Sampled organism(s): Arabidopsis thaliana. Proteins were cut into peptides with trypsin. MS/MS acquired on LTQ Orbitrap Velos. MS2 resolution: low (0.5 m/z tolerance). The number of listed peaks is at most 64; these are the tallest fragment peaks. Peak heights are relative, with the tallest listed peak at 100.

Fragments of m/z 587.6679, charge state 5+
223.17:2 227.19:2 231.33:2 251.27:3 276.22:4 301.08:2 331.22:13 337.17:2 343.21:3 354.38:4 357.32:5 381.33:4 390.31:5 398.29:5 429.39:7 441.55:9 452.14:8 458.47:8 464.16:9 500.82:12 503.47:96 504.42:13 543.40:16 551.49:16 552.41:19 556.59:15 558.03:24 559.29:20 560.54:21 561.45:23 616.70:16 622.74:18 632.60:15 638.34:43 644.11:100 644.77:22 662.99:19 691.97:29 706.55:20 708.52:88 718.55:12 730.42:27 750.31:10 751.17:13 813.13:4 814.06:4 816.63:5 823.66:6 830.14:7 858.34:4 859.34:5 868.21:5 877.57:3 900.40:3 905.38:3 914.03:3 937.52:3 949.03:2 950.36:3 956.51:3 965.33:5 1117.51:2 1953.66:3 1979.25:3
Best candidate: N[Deamidated]GNM[Oxidation]NHKPQYPHSYEDFKGDVQPSK (confidence 80%); alternatively NGN[Deamidated]M[Oxidation]NHKPQYPHSYEDFKGDVQPSK (confidence 10%); alternatively NGNM[Oxidation]N[Deamidated]HKPQYPHSYEDFKGDVQPSK (confidence 10%)
Precursor neutral mass: 2933.303 Da
Assignments, taking the likeliest candidate:
  331.22 y3
  337.17 y6 2+
  343.21 b6 2+
  500.82 y13 3+
  503.47 y9 2+
  638.34 b16-H2O 3+ or b16-NH3 3+
  644.11 b16 3+
  718.55 b12 2+
  730.42 y7
  750.31 y13 2+
  751.17 y19 3+
  949.03 y16 2+
  956.51 b16-H2O 2+
  965.33 b16 2+